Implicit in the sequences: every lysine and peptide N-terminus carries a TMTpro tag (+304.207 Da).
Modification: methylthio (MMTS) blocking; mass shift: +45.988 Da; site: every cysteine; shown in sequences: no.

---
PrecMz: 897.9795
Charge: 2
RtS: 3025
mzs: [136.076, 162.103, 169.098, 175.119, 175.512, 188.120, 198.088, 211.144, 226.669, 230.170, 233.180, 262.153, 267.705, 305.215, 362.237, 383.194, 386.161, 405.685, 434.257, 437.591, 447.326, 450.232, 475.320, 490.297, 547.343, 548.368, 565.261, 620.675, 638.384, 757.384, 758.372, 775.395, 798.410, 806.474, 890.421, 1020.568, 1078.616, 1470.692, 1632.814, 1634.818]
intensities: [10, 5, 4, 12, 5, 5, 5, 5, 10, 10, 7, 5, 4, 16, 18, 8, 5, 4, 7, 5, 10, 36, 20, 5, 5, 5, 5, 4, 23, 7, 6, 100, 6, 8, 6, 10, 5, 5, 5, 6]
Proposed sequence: GIYPAVDPLDSTSR, 0.99
Mods: only the fixed ones
Calculated monoisotopic mass: 1793.9484 Da
Matched intensity: 73%
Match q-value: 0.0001
From protein: ATP synthase F(1) complex subunit beta, mitochondrial (ATP5F1B, P06576)
Protein positions: 393-406
Stretches of unproven order: P4-A5, P8-L9, S11-T12
Peak labels: 136.076 -> Imm-Y | 169.098 -> int(PA) | 175.119 -> y1 | 211.144 -> int(PL) | 262.153 -> y2 | 305.215 -> whole tag | 362.237 -> b1 | 383.194 -> int(PAVD) | 447.326 -> a2 | 450.232 -> y4 | 475.320 -> b2 | 565.261 -> y5 | 638.384 -> b3 | 757.384 -> y7-H2O | 758.372 -> y7-NH3 | 775.395 -> y7 | 806.474 -> b5 | 890.421 -> y8 | 1020.568 -> b7

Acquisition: Sample source (organism): Homo sapiens. Experimental condition: strain: LNCaP; material: nuclear lysate. Proteins were digested with trypsin. Fragment spectra were generated by HCD and measured on Orbitrap Exploris 480.